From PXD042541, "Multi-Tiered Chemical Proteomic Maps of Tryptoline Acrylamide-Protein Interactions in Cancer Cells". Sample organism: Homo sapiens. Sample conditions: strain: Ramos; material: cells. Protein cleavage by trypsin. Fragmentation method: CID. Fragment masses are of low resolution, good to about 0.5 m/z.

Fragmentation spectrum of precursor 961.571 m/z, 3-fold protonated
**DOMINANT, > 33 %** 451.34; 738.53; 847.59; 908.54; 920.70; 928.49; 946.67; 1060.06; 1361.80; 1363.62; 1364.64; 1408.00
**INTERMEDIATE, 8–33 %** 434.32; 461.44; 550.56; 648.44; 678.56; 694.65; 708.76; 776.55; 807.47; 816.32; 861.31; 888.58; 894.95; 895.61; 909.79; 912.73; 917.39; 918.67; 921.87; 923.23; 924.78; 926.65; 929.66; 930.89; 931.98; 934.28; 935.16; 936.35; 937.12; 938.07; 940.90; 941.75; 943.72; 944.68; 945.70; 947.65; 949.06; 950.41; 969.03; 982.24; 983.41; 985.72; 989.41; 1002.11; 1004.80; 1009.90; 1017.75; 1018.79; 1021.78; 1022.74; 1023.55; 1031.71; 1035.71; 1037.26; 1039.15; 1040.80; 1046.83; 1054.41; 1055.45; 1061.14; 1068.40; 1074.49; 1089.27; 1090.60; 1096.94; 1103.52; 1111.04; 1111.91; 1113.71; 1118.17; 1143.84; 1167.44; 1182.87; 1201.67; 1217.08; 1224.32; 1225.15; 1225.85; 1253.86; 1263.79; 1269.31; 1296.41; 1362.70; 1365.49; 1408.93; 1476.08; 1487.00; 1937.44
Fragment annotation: 451.34: y1 +K[TMTpro], 550.56: y2 +V, 678.56: y3 +Q, 920.70: y5 +LE, 1035.71: y6 +D, 1182.87: y7 +F, 1253.86: y8 +A, 1408.00: y10 +PG, 1018.79: y13^2 +VPK[TMTpro], 1054.41: y14^2 +A, 1118.17: y15^2 +Q, 434.32: b1 +[TMTpro]-E, 648.44: b3 +TL, 776.55: b4 +Q, 847.59: b5 +A, 946.67: b6 +V, 1476.08: b8 +PK[TMTpro], 738.53: b8^2, 924.78: b12^2, 982.24: b13^2 +D, 1103.52: b15^2 +LE, 1167.44: b16^2 +Q, 918.67: a6, 921.87: y5 13C, 947.65: b6 13C, 1408.93: y10 13C
Candidates:
- [TMTpro]-ETLQAVPK[TMTpro]PGAFDLEQVK[TMTpro]	0.99
PTMs: a TMTpro tag on the N-terminus, a TMTpro tag on K8 and a TMTpro tag on K18; Formula: C113[13C]21H219N25[15N]6O37; Calculated mass: 2881.6735 Da; Bond coverage: 13 of 17; From protein: DNA-directed RNA polymerase, mitochondrial (POLRMT, O00411); Protein positions: 1206-1223; Organism: Homo sapiens; Observed mass: 2881.691 Da